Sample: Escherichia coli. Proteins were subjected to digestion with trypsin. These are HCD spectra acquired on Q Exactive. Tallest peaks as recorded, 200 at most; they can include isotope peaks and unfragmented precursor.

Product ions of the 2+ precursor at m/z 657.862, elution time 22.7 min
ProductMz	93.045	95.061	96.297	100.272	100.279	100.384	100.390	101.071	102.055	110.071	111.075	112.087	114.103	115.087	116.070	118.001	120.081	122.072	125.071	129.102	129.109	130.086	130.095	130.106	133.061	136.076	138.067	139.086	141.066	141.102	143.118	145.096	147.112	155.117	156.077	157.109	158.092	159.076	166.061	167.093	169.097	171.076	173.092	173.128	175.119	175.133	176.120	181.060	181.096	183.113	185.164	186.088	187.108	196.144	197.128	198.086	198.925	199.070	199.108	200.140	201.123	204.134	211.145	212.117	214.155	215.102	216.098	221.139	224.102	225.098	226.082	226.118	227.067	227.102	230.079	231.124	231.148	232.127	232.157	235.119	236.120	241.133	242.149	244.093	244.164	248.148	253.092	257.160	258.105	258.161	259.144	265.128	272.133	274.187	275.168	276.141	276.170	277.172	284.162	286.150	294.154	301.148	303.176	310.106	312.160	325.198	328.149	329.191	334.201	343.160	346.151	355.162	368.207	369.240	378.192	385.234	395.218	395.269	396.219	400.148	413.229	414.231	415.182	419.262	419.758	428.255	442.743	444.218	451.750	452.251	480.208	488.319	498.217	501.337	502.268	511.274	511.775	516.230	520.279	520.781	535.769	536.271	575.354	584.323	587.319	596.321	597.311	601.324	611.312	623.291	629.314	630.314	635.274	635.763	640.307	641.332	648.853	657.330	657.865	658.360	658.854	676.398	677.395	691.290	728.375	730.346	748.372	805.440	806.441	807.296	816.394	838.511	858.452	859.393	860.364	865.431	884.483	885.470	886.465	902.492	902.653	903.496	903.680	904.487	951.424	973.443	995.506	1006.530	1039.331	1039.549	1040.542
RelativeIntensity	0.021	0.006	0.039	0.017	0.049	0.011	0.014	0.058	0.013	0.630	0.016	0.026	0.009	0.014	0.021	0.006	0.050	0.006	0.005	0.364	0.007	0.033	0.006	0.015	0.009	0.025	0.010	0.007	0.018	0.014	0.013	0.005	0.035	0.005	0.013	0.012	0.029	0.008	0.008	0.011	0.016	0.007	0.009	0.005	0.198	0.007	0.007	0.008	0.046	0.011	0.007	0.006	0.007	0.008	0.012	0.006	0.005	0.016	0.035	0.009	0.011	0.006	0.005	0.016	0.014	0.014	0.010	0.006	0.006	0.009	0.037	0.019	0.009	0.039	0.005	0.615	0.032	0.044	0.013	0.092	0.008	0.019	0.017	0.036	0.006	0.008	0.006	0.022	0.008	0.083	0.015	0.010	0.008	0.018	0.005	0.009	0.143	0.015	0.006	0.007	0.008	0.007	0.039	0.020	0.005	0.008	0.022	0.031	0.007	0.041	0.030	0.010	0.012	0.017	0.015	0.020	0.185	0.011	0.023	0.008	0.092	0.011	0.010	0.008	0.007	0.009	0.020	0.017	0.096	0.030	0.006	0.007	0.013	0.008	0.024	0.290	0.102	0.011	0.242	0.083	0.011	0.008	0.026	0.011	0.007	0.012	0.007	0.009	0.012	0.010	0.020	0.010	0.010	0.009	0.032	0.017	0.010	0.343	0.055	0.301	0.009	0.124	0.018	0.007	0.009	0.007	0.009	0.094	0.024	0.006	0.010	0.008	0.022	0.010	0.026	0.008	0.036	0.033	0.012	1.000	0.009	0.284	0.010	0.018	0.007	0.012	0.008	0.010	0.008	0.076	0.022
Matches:
1. FKHPETSTLVR	0.99
Formula: C59H95N17O17; Theoretical neutral mass: 1313.7092 Da; Bond coverage: 9 of 10; Source protein: Esterase FrsA (frsA, Q8X7N7); Position in protein: 15-25; Organism: Escherichia coli; Neutral mass: 1313.709 Da
Annotated peaks: 175.119 y1, 274.187 y2, 488.319 y4, 575.354 y5, 676.398 y6, 805.440 y7, 902.492 y8, 451.750 y8(2+), 1039.549 y9, 520.279 y9(2+), 584.323 y10(2+), 276.170 b2, 413.229 b3, 157.109 y1-H2O, 158.092 y1-NH3, 257.160 y2-NH3, 884.483 y8-H2O, 885.470 y8-NH3, 442.743 y8-H2O(2+), 511.274 y9-H2O(2+), 258.161 b2-H2O, 259.144 b2-NH3, 395.218 b3-H2O, 385.234 a3, 648.853 p-H2O(2+), 657.865 p(2+), 199.108 int(PE-CO), 227.102 int(PE), 235.119 int(HP), 328.149 int(PET), 415.182 int(PETS), 516.230 int(PETST), 629.314 int(PETSTL), 102.055 imm(E), 110.071 imm(H), 112.087 imm(R-NH3), 120.081 imm(F), 111.075 imm(H) isotope, 176.120 y1 isotope, 236.120 int(HP) isotope, 277.172 b2 isotope, 396.219 b3-H2O isotope, 414.231 b3 isotope, 452.251 y8(2+) isotope, 511.775 y9-H2O(2+) isotope, 520.781 y9(2+) isotope, 630.314 int(PETSTL) isotope, 806.441 y7 isotope, 903.496 y8 isotope